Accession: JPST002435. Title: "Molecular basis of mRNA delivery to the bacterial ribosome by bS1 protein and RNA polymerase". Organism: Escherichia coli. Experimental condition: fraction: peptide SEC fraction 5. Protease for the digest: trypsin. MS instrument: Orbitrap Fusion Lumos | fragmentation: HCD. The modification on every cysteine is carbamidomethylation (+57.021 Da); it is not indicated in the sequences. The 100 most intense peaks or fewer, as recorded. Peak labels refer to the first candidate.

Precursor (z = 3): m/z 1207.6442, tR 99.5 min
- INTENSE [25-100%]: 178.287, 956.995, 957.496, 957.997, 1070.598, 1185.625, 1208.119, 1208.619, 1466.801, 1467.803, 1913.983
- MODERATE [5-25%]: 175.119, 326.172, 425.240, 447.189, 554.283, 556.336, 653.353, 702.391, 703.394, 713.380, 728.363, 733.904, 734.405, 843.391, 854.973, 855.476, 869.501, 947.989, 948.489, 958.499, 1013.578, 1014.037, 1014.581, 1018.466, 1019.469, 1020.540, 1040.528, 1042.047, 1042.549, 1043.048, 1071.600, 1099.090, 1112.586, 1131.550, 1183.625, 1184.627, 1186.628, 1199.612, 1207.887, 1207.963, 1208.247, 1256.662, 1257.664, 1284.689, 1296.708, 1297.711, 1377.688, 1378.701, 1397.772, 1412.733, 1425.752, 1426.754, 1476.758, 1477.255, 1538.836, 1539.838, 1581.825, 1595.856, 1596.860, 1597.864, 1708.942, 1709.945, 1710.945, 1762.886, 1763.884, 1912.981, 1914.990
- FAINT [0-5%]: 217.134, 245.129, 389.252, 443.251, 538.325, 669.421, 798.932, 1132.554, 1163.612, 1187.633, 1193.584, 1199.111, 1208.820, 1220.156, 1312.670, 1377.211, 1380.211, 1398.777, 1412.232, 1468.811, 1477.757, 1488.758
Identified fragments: 175.119: y1, 389.252: y3, 702.391: y6, 1013.578: y9, 1070.598: y10, 1185.625: y11, 1256.662: y12, 1466.801: y14, 733.904: y14++, 1581.825: y15, 1912.981: y18, 956.995: y18++, 1042.047: y20++, 1412.232: y28++, 1476.758: y29++, 443.251: b4, 556.336: b5, 669.421: b6, 869.501: b8, 1112.586: b11, 1183.625: b12, 1296.708: b13, 1425.752: b14, 1538.836: b15, 1595.856: b16, 1708.942: b17, 947.989: y18-H2O++, 948.489: y18-NH3++, 425.240: b4-H2O, 538.325: b5-H2O, 217.134: PF-CO internal, 245.129: PF internal, 326.172: DPL internal, 447.189: PFSD internal, 703.394: y6 isotope, 734.405: y14++ isotope, 957.496: y18++ isotope, 957.997: y18++ 2nd isotope, 958.499: y18++ 3rd isotope, 1014.581: y9 isotope, 1042.549: y20++ isotope, 1043.048: y20++ 2nd isotope, 1071.600: y10 isotope, 1184.627: b12 isotope, 1186.628: y11 isotope, 1187.633: y11 2nd isotope, 1257.664: y12 isotope, 1297.711: b13 isotope, 1412.733: y28++ isotope, 1426.754: b14 isotope, 1467.803: y14 isotope, 1468.811: y14 2nd isotope, 1477.255: y29++ isotope, 1477.757: y29++ 2nd isotope, 1539.838: b15 isotope, 1596.860: b16 isotope, 1597.864: b16 2nd isotope, 1709.945: b17 isotope, 1710.945: b17 2nd isotope, 1913.983: y18 isotope, 1914.990: y18 2nd isotope
Potential peptides:
  IIDTLIEAGADALELGIPFSDPLADGPTIQNATLR, 0.99
Molecular formula: C161H262N40O54
Bonds covered: 21 of 34
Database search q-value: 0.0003
Protein match: Tryptophan synthase alpha chain (trpA, P0A877)
Order not shown by the fragments: I1-T4, G9-D11, P18-S20, P22-L23, P27-I29, Q30-A32, T33-L34